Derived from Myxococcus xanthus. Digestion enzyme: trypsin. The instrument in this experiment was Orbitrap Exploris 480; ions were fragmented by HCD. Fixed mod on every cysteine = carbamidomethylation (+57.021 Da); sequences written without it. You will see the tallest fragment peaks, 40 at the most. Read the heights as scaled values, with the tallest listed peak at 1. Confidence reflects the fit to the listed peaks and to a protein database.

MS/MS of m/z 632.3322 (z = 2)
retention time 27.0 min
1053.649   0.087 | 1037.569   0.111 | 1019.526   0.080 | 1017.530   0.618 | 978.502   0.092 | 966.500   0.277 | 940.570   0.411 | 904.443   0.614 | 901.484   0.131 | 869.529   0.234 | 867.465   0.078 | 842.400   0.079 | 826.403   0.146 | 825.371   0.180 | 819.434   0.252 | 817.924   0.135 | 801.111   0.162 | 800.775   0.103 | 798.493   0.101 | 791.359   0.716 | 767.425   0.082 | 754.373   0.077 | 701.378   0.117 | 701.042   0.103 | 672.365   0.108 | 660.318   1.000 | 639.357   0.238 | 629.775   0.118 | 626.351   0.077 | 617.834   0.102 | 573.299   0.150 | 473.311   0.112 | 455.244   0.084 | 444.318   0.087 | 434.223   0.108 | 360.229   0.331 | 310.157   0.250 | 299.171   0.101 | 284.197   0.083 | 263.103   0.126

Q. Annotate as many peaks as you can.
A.
  360.229 b3
  434.223 y4
  473.311 b4
  660.318 y6
  791.359 y7
  904.443 y8
  1017.530 y9

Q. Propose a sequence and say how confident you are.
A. FVIIMPETDAK, 0.90

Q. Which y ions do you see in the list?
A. y4, y6, y7, y8 and y9.

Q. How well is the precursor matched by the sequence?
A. Expected m/z 632.3363; deviation -6.5 ppm.

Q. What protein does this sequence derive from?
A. diguanylate cyclase (HNV28_36875, A0A7Y4IR32), residues 628 to 638 (other genes whose proteins hold it: 1).

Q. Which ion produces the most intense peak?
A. The peak at m/z 660.318 is assigned to y6, which represents the last 6 residues (PETDAK), charge 1+.